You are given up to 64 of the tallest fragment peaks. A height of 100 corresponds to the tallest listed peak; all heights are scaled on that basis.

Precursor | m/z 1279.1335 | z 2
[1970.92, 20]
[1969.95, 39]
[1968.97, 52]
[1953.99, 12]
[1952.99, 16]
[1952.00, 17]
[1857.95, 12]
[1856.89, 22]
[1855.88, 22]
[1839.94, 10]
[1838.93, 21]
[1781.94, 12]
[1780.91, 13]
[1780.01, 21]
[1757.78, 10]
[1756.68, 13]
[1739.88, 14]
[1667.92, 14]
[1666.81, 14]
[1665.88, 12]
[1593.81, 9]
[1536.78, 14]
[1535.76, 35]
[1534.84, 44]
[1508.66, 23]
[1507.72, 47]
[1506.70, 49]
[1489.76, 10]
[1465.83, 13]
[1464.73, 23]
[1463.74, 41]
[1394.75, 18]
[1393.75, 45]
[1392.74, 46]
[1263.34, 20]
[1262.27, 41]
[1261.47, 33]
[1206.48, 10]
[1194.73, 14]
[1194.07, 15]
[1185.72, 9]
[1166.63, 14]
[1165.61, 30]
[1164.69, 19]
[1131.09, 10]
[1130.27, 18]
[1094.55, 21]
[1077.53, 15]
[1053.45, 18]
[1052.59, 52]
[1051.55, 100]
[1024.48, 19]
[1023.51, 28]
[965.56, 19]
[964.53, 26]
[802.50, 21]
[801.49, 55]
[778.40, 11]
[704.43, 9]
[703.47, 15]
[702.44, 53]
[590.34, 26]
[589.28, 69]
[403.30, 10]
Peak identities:
403.30,y3
589.28,y4
590.34,y4 M+1
702.44,y5
703.47,y5 M+1
778.40,b7
801.49,y6
802.50,y6 M+1
964.53,y7
965.56,y7 M+1
1023.51,b9
1024.48,b9 M+1
1051.55,y8
1052.59,y8 M+1
1077.53,b10-NH3
1094.55,b10
1130.27,y19(2+)
1164.69,y9
1165.61,b11
1166.63,b11 M+1
1194.07,y20(2+)
1392.74,y11
1393.75,y11 M+1
1463.74,y12
1464.73,y12 M+1
1489.76,b14-NH3
1506.70,b14
1507.72,b14 M+1
1534.84,y13
1535.76,y13 M+1
1593.81,b15
1665.88,y14
1666.81,y14 M+1
1739.88,b16-NH3
1756.68,b16
1757.78,b16 M+1
1780.01,y15
1780.91,y15 M+1
1838.93,b17-NH3
1839.94,b17-NH3 M+1
1855.88,b17
1856.89,b17 M+1
1952.00,b18-NH3
1952.99,b18-NH3 M+1
1968.97,b18
1969.95,b18 M+1
Top candidate: VAQYSTQNMAANNISYVIWQQK
Match probability: 99%
Modifications: none | Molecular formula: C113H173N31O35S | Precursor error: +3.7 ppm | Matched intensity: 81% | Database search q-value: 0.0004 | Measured neutral mass: 2556.252 Da | Stretches of unproven order: V1-A2, Y4-Q7, Q20-K22

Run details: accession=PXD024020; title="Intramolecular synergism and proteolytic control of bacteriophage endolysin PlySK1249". Organisms in this study: Streptococcus agalactiae FSL S3-026 and Streptococcus dysgalactiae subsp. equisimilis SK1249. Cleavage enzyme: trypsin. Fragments were measured at unit resolution, so match them within 0.5 m/z.